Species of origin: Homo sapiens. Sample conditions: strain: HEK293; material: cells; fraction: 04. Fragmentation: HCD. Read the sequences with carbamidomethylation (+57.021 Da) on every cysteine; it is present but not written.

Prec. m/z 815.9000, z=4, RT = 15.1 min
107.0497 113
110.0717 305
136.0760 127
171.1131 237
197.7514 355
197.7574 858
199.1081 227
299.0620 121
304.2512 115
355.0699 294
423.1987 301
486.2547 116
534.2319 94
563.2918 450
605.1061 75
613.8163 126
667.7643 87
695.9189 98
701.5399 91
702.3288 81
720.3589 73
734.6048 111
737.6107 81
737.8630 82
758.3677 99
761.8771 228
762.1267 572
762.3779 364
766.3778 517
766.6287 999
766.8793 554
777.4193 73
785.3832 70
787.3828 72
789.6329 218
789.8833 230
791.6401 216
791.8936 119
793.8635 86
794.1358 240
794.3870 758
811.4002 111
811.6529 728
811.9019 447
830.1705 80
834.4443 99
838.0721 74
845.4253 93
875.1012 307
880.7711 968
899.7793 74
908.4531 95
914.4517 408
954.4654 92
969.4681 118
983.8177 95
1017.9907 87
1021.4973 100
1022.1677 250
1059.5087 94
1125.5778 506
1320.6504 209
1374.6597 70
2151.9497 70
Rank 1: PTPSHTPAGAATPGRGDTPGHATPGHGGATSSARK
Confidence: highly likely, 90%
Mods: none
Theoretical neutral mass: 3259.5831 Da
Error: -3.7 ppm
Cleavages seen: 10 of 34
From protein: Splicing factor 3B subunit 1 (SF3B1, O75533)
Precursor neutral mass: 3259.571 Da
Stretches of unproven order: P3-H5, P7-D17, T18-A22, P24-G25, G28-K35
Labelled peaks:
  110.07 H immonium
  171.11 a2
  199.11 b2
  423.20 int(TPSH)
  486.25 y10(2+)
  563.29 y12(2+)
  613.82 y13(2+)
  720.36 b16-NH3(2+)
  737.86 y16-NH3(2+)
  766.38 y33(4+)
  766.63 y33(4+)+i
  766.88 y33(4+)+2i
  777.42 y8
  791.64 y34(4+)
  791.89 y34(4+)+i
  811.40 p-H2O(4+)
  811.65 p-NH3(4+)
  811.90 p-NH3(4+)+i
  834.44 y9
  845.43 y18(2+)
  880.77 y29(3+)
  914.45 y30(3+)
  954.47 y10-NH3
  1017.99 b22(2+)
  1021.50 y33(3+)
  1059.51 b23-H2O(2+)
  1125.58 y12
  1320.65 y29(2+)